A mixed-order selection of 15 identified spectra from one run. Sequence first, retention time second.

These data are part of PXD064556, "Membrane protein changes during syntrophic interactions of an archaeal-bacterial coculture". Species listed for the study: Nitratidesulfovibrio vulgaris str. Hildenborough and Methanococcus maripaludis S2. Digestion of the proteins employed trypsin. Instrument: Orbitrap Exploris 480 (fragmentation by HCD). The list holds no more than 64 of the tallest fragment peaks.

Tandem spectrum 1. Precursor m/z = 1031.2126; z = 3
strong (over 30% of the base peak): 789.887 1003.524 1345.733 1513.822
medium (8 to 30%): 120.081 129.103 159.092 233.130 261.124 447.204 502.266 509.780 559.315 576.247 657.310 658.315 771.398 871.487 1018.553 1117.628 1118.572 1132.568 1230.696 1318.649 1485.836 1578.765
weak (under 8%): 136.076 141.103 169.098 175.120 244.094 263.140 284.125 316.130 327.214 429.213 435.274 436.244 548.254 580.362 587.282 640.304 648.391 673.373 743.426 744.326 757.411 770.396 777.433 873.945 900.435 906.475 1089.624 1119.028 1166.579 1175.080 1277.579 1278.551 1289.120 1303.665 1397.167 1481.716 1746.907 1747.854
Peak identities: 175.120 (y1); 435.274 (y3); 648.391 (y5); 777.433 (y6); 906.475 (y7); 1003.524 (y8); 502.266 (y8++); 1132.568 (y9); 1318.649 (y10); 1481.716 (y11); 1578.765 (y12); 789.887 (y12++); 1175.080 (y19++); 327.214 (b3); 580.362 (b6); 743.426 (b7); 871.487 (b8); 436.244 (b8++); 1018.553 (b9); 509.780 (b9++); 1117.628 (b10); 559.315 (b10++); 1230.696 (b11); 1345.733 (b12); 673.373 (b12++); 1513.822 (b14); 757.411 (b14++); 1166.579 (y19-NH3++); 1089.624 (a10); 1485.836 (a14); 141.103 (internal PA-CO); 169.098 (internal PA); 233.130 (internal PY-CO); 244.094 (internal EN); 261.124 (internal PY); 263.140 (internal VY); 284.125 (internal DPA); 316.130 (internal WE); 429.213 (internal PAPY); 447.204 (internal PYW); 576.247 (internal PYWE); 120.081 (imm. F); 136.076 (imm. Y); 159.092 (imm. W)
Peptide candidates: {"VARPGVYQFVLDPAPYWEPEENVFIR": 0.90}
Recorded at 45.8 min

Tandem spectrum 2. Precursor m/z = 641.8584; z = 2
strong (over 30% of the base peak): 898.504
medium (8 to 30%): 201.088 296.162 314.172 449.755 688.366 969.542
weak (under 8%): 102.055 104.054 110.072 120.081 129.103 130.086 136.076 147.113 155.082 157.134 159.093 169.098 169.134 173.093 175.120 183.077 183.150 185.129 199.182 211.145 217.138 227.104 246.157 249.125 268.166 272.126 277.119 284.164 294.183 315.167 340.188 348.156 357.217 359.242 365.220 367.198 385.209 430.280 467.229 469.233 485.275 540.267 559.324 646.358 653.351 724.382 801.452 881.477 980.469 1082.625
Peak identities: 175.120 (y1); 246.157 (y2); 359.242 (y3); 430.280 (y4); 559.324 (y5); 688.366 (y6); 801.452 (y7); 898.504 (y8); 449.755 (y8++); 969.542 (y9); 485.275 (y9++); 1082.625 (y10); 201.088 (b2); 314.172 (b3); 385.209 (b4); 881.477 (y8-NH3); 183.077 (b2-H2O); 296.162 (b3-H2O); 367.198 (b4-H2O); 102.055 (a1); 173.093 (a2); 357.217 (a4); 157.134 (internal AL-CO); 169.098 (internal AP); 183.150 (internal PI-CO); 185.129 (internal AL); 211.145 (internal PI); 340.188 (internal PIE); 469.233 (internal PIEE); 540.267 (internal PIEEA); 653.351 (internal PIEEAI)
Peptide candidates: {"EALAPIEEAIAR": 0.99}
Recorded at 30.6 min

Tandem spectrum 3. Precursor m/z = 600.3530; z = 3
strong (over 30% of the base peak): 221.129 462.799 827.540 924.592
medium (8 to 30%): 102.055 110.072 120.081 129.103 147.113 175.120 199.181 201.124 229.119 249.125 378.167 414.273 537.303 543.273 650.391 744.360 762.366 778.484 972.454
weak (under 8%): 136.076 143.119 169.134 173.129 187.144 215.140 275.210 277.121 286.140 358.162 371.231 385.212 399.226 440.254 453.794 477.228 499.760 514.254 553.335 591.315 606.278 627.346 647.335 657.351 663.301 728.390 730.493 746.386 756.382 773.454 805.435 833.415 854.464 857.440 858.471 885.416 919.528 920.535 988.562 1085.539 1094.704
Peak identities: 147.113 (y1); 275.210 (y2); 730.493 (y7); 827.540 (y8); 414.273 (y8++); 924.592 (y9); 462.799 (y9++); 1094.704 (y11); 249.125 (b2); 378.167 (b3); 606.278 (b5); 762.366 (b7); 129.103 (y1-H2O); 453.794 (y9-H2O++); 744.360 (b7-H2O); 857.440 (b8-H2O); 221.129 (a2); 201.124 (internal EV-CO); 229.119 (internal EV); 277.121 (internal FE); 286.140 (internal EVG); 358.162 (internal EVE); 385.212 (internal VEVG); 399.226 (internal EVGI); 440.254 (internal PASAL); 537.303 (internal PPASAL); 553.335 (internal PASALI); 102.055 (imm. E); 120.081 (imm. F)
Peptide candidates: {"TFEVEVGIPPASALIKK": 0.99}
Recorded at 32.4 min

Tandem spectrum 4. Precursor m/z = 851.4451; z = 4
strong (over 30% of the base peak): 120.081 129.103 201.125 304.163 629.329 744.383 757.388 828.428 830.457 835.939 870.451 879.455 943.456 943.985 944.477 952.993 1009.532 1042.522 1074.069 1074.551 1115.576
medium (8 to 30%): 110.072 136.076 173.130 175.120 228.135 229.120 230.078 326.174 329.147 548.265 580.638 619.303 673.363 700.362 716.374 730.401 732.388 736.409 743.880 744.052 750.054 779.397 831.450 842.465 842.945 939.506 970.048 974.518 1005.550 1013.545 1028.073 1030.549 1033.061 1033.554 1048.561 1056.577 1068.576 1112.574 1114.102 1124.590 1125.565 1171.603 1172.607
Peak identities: 175.120 (y1); 304.163 (y2); 629.329 (y5); 700.362 (y6); 757.388 (y7); 828.428 (y8); 943.456 (y9); 1042.522 (y10); 743.880 (b13++); 779.397 (b14++); 835.939 (b15++); 879.455 (b16++); 952.993 (b17++); 1009.532 (b18++); 673.363 (b18+++); 716.374 (b19+++); 1124.590 (b20++); 750.054 (b20+++); 870.451 (b16-H2O++); 943.985 (b17-H2O++); 944.477 (b17-NH3++); 1115.576 (b20-H2O++); 1172.607 (b21-NH3++); 173.130 (internal IS-CO); 201.125 (internal IS); 228.135 (internal IN); 229.120 (internal LD); 326.174 (internal PLD); 110.072 (imm. H); 120.081 (imm. F)
Peptide candidates: {"SVREHLEAINHAEAISFLETLVDAGAPLDER": 0.99}
Recorded at 45.6 min

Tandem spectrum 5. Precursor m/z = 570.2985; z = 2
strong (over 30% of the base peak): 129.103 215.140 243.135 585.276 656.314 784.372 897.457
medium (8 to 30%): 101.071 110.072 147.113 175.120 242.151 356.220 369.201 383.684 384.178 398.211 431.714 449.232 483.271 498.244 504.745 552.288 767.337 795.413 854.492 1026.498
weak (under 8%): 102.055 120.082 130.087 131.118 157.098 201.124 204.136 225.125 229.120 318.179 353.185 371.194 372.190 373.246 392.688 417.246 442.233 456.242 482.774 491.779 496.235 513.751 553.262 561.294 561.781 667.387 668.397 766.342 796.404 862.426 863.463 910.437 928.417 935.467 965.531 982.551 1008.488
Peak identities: 175.120 (y1); 369.201 (y3); 498.244 (y4); 585.276 (y5); 656.314 (y6); 784.372 (y7); 392.688 (y7++); 897.457 (y8); 449.232 (y8++); 1026.498 (y9); 513.751 (y9++); 243.135 (b2); 356.220 (b3); 383.684 (y7-H2O++); 384.178 (y7-NH3++); 1008.488 (y9-H2O); 504.745 (y9-H2O++); 225.125 (b2-H2O); 215.140 (a2); 561.294 (parent-H2O++); 561.781 (parent-NH3++); 242.151 (internal LQ); 353.185 (internal ELQ-H2O); 371.194 (internal ELQ); 442.233 (internal ELQA); 101.071 (imm. Q); 102.055 (imm. E); 110.072 (imm. H)
Peptide candidates: {"LELQASEGHR": 0.99}
Recorded at 11.2 min

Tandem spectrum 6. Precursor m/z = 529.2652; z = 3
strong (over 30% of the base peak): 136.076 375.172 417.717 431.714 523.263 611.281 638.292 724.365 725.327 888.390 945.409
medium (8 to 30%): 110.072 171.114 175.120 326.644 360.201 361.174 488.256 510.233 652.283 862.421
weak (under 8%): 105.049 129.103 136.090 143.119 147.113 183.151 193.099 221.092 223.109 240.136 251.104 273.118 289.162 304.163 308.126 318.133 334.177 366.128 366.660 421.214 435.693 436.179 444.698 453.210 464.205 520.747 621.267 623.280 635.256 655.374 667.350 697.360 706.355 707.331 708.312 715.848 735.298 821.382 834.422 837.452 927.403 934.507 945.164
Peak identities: 175.120 (y1); 453.210 (y3); 510.233 (y4); 611.281 (y5); 724.365 (y6); 837.452 (y7); 934.507 (y8); 667.350 (y11++); 652.283 (b5); 326.644 (b5++); 375.172 (b6++); 862.421 (b7); 431.714 (b7++); 488.256 (b8++); 273.118 (y2-NH3); 706.355 (y6-H2O); 635.256 (b5-NH3); 318.133 (b5-NH3++); 366.660 (b6-NH3++); 834.422 (a7); 523.263 (parent-H2O+++); 193.099 (internal GY-CO); 221.092 (internal GY); 110.072 (imm. H); 136.076 (imm. Y)
Peptide candidates: {"HDRENPLLTGYDR": 0.99}
Recorded at 17.1 min

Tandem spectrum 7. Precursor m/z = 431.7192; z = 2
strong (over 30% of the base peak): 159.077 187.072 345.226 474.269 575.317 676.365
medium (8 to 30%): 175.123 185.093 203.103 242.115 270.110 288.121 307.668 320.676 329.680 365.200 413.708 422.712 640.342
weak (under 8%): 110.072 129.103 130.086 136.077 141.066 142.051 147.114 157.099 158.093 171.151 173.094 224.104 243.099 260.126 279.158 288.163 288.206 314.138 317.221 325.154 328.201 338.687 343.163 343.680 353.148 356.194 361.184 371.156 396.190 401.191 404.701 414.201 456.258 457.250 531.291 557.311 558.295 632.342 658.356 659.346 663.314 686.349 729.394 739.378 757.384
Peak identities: 288.206 (y2); 345.226 (y3); 474.269 (y4); 575.317 (y5); 288.163 (y5++); 676.365 (y6); 338.687 (y6++); 187.072 (b2); 288.121 (b3); 158.093 (y1-NH3); 328.201 (y3-NH3); 456.258 (y4-H2O); 557.311 (y5-H2O); 558.295 (y5-NH3); 279.158 (y5-H2O++); 658.356 (y6-H2O); 659.346 (y6-NH3); 329.680 (y6-H2O++); 729.394 (y7-H2O); 365.200 (y7-H2O++); 270.110 (b3-H2O); 371.156 (b4-H2O); 159.077 (a2); 260.126 (a3); 422.712 (parent-H2O++); 173.094 (internal AT); 185.093 (internal TT-H2O); 203.103 (internal TT)
Peptide candidates: {"DATTEGLR": 0.99}
Recorded at 10.6 min

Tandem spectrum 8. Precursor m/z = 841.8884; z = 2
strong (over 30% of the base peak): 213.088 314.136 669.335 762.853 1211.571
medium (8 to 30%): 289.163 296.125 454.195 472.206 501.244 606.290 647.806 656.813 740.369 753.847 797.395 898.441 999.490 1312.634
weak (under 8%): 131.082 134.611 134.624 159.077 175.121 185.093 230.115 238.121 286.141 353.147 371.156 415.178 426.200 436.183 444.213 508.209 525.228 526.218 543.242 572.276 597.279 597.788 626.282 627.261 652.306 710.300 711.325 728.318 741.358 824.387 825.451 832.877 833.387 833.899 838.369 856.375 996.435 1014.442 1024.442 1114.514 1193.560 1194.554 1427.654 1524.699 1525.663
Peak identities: 175.121 (y1); 289.163 (y2); 501.244 (y4); 572.276 (y5); 669.335 (y6); 740.369 (y7); 797.395 (y8); 898.441 (y9); 999.490 (y10); 1114.514 (y11); 1211.571 (y12); 606.290 (y12++); 656.813 (y13++); 1427.654 (y14); 1524.699 (y15); 762.853 (y15++); 159.077 (b2); 371.156 (b4); 472.206 (b5); 1014.442 (b11); 652.306 (y6-NH3); 1193.560 (y12-H2O); 1194.554 (y12-NH3); 597.279 (y12-H2O++); 647.806 (y13-H2O++); 753.847 (y15-H2O++); 238.121 (b3-H2O); 353.147 (b4-H2O); 454.195 (b5-H2O); 996.435 (b11-H2O); 131.082 (a2); 444.213 (a5); 832.877 (parent-H2O++); 185.093 (internal PD-CO); 213.088 (internal PD); 230.115 (internal TGA); 296.125 (internal TPD-H2O); 314.136 (internal TPD); 526.218 (internal PDTPD); 543.242 (internal PDTTGA); 627.261 (internal PDTPDT)
Peptide candidates: {"GTPDTPDTTGAPAPDNR": 0.99}
Recorded at 11.8 min

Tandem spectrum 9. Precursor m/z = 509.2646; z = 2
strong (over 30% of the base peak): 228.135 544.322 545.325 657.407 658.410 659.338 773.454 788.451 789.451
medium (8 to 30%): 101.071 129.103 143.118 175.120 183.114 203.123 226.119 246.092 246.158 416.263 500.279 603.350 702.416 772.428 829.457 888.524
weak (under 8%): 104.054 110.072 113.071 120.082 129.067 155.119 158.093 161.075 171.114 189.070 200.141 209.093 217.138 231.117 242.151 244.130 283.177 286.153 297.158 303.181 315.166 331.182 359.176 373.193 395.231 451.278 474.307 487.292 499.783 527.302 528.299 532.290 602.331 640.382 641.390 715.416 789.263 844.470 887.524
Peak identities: 175.120 (y1); 246.158 (y2); 602.331 (y6); 772.428 (y8); 829.457 (y9); 189.070 (b2); 246.092 (b3); 359.176 (b4); 158.093 (y1-NH3); 161.075 (a2); 331.182 (a4); 104.054 (imm. M)
Peptide candidates: {"GMGIGGALDAR": 0.99}
Another precursor seems to contribute: GAVMLQIQR (2+), giving 129.067 (b2); 228.135 (b3); 303.181 (y2); 416.263 (y3); 544.322 (y4); 657.407 (y5); 788.451 (y6)
Recorded at 22.6 min

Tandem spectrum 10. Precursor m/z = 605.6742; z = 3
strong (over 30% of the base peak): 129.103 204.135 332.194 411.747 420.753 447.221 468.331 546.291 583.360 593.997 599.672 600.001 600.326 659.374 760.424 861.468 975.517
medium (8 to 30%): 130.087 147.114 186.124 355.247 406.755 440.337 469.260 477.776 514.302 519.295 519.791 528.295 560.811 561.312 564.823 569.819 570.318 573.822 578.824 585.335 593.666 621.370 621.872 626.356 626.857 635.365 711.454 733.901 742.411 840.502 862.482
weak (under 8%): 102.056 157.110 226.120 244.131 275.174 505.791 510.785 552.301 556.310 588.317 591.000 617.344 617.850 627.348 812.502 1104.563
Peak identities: 147.114 (y1); 204.135 (y2); 275.174 (y3); 332.194 (y4); 447.221 (y5); 546.291 (y6); 659.374 (y7); 760.424 (y8); 861.468 (y9); 975.517 (y10); 1104.563 (y11); 355.247 (b3); 468.331 (b4); 583.360 (b5); 711.454 (b6); 840.502 (b7); 420.753 (b7++); 477.776 (b8++); 528.295 (b9++); 578.824 (b10++); 635.365 (b11++); 742.411 (b13++); 129.103 (y1-H2O); 130.087 (y1-NH3); 186.124 (y2-H2O); 411.747 (b7-H2O++); 469.260 (b8-NH3++); 519.295 (b9-H2O++); 519.791 (b9-NH3++); 569.819 (b10-H2O++); 626.356 (b11-H2O++); 626.857 (b11-NH3++); 733.901 (b13-NH3++); 440.337 (a4); 812.502 (a7); 599.672 (parent-H2O+++); 600.001 (parent-NH3+++); 244.131 (internal DK); 102.056 (imm. E); 570.318 (b10-H2O++ isotope)
Peptide candidates: {"RVVIDKENTTIVDGAGK": 0.99}
Recorded at 14.1 min

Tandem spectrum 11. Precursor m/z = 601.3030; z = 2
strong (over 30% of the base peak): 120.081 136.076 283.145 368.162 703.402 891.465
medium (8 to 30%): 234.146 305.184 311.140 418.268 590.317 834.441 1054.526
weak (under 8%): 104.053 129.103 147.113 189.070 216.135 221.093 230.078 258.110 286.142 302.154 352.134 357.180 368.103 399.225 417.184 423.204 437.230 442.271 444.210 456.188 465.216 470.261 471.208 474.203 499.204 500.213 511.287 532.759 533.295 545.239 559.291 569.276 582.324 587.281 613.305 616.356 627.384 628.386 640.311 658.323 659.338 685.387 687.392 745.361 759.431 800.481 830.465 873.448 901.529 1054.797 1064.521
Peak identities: 147.113 (y1); 234.146 (y2); 305.184 (y3); 418.268 (y4); 533.295 (y5); 590.317 (y6); 703.402 (y7); 834.441 (y8); 891.465 (y9); 1054.526 (y10); 311.140 (b2); 368.162 (b3); 499.204 (b4); 129.103 (y1-H2O); 216.135 (y2-H2O); 685.387 (y7-H2O); 873.448 (y9-H2O); 437.230 (y9-H2O++); 283.145 (a2); 471.208 (a4); 189.070 (internal GM); 221.093 (internal YG); 286.142 (internal LGD); 302.154 (internal GML); 352.134 (internal YGM); 357.180 (internal GDLA); 399.225 (internal LGDL); 417.184 (internal MLGD); 465.216 (internal YGML); 104.053 (imm. M); 120.081 (imm. F); 136.076 (imm. Y)
Peptide candidates: {"FYGMLGDLASK": 0.99}
Recorded at 33.3 min

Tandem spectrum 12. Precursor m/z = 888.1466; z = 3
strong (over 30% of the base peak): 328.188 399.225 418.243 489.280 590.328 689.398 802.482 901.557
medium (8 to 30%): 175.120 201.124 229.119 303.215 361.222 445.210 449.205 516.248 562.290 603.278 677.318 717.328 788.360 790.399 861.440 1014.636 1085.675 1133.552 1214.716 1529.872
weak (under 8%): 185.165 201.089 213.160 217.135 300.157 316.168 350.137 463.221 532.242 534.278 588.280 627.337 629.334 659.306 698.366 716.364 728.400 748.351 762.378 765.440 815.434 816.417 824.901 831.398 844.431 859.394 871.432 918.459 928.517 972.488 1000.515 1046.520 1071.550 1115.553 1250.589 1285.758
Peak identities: 175.120 (y1); 361.222 (y3); 418.243 (y4); 489.280 (y5); 590.328 (y6); 689.398 (y7); 802.482 (y8); 901.557 (y9); 1014.636 (y10); 1085.675 (y11); 1214.716 (y12); 1285.758 (y13); 1529.872 (y15); 765.440 (y15++); 229.119 (b2); 328.188 (b3); 399.225 (b4); 562.290 (b5); 677.318 (b6); 790.399 (b7); 861.440 (b8); 918.459 (b9); 1046.520 (b10); 1133.552 (b11); 659.306 (b6-H2O); 201.124 (a2); 185.165 (internal IV-CO); 201.089 (internal AE); 213.160 (internal IV); 300.157 (internal DLA); 316.168 (internal PFA); 350.137 (internal AYD); 445.210 (internal PFAE); 449.205 (internal VAYD); 463.221 (internal AYDL); 516.248 (internal PFAEA); 629.334 (internal PFAEAL)
Peptide candidates: {"DIVAYDLAGQSPFAEALVIVTAGSVR": 0.99}
Recorded at 56.4 min

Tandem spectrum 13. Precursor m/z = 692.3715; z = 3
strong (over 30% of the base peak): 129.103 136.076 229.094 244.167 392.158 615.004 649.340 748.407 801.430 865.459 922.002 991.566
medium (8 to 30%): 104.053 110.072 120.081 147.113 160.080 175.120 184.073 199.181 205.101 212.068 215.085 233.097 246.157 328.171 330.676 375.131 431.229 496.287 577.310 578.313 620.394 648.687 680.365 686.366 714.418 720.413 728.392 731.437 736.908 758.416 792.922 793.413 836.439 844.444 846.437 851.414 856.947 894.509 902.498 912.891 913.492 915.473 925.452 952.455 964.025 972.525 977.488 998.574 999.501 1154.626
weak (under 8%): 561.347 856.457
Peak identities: 175.120 (y1); 246.157 (y2); 330.676 (y5++); 680.365 (y11++); 736.908 (y12++); 801.430 (y13++); 865.459 (y14++); 577.310 (y14+++); 922.002 (y15++); 615.004 (y15+++); 972.525 (y16++); 648.687 (y16+++); 233.097 (b2); 915.473 (b15++); 728.392 (y12-NH3++); 792.922 (y13-NH3++); 856.457 (y14-H2O++); 856.947 (y14-NH3++); 913.492 (y15-NH3++); 215.085 (b2-H2O); 328.171 (b3-H2O); 999.501 (b9-H2O); 205.101 (a2); 686.366 (parent-H2O+++); 104.053 (imm. M)
Peptide candidates: {"MTLQELGLMLREEREAR": 0.90}
Another precursor seems to contribute: NNYPYGLFAVPK (2+), giving 147.113 (y1); 229.094 (b2); 244.167 (y2); 392.158 (b3); 561.347 (y5); 894.509 (y8); 991.566 (y9); 1154.626 (y10)
Recorded at 33.8 min

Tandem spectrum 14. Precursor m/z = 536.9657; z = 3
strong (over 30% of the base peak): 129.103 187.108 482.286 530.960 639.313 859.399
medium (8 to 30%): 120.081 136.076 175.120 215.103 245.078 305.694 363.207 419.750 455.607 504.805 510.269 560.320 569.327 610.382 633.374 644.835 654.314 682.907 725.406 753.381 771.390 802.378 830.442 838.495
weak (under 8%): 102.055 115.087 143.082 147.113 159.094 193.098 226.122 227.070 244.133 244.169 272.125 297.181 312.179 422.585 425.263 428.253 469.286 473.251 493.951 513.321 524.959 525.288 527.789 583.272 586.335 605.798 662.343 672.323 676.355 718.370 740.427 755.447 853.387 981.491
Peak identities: 175.120 (y1); 312.179 (y2); 425.263 (y3); 482.286 (y4); 610.382 (y5); 305.694 (y5++); 725.406 (y6); 363.207 (y6++); 838.495 (y7); 419.750 (y7++); 469.286 (y8++); 504.805 (y9++); 569.327 (y10++); 633.374 (y11++); 422.585 (y11+++); 682.907 (y12++); 455.607 (y12+++); 740.427 (y13++); 493.951 (y13+++); 245.078 (b2); 672.323 (b6); 771.390 (b7); 297.181 (y5-NH3++); 560.320 (y10-H2O++); 227.070 (b2-H2O); 583.272 (b5-H2O); 654.314 (b6-H2O); 753.381 (b7-H2O); 981.491 (b9-H2O); 102.055 (a1); 530.960 (parent-H2O+++); 428.253 (internal VKEA)
Peptide candidates: {"EDVKEAVLDKGLHR": 0.99}
Another precursor seems to contribute: DVGYEYATR (2+), giving 215.103 (b2); 272.125 (b3); 510.269 (y4); 639.313 (y5); 802.378 (y6); 859.399 (y7)
Recorded at 16.9 min

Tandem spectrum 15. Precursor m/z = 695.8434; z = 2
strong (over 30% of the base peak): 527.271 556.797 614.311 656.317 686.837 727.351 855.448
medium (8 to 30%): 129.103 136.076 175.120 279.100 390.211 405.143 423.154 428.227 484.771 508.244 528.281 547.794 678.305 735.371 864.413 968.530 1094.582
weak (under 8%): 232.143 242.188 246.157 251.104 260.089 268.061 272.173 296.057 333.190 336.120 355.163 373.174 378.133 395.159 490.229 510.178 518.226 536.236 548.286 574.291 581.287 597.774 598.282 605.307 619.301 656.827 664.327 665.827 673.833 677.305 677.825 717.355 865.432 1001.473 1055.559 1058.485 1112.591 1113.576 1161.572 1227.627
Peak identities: 175.120 (y1); 232.143 (y2); 333.190 (y3); 390.211 (y4); 527.271 (y5); 656.317 (y6); 727.351 (y7); 855.448 (y8); 428.227 (y8++); 968.530 (y9); 484.771 (y9++); 1055.559 (y10); 528.281 (y10++); 1112.591 (y11); 556.797 (y11++); 614.311 (y12++); 279.100 (b2); 336.120 (b3); 423.154 (b4); 536.236 (b5); 664.327 (b6); 735.371 (b7); 864.413 (b8); 1001.473 (b9); 1058.485 (b10); 1094.582 (y11-H2O); 547.794 (y11-H2O++); 548.286 (y11-NH3++); 605.307 (y12-H2O++); 405.143 (b4-H2O); 518.226 (b5-H2O); 717.355 (b7-H2O); 251.104 (a2); 395.159 (a4); 508.244 (a5); 686.837 (parent-H2O++); 242.188 (internal LK); 260.089 (internal DGS); 373.174 (internal DGSL); 136.076 (imm. Y)
Peptide candidates: {"YDGSLKAEHGTGR": 0.99}
Recorded at 7.6 min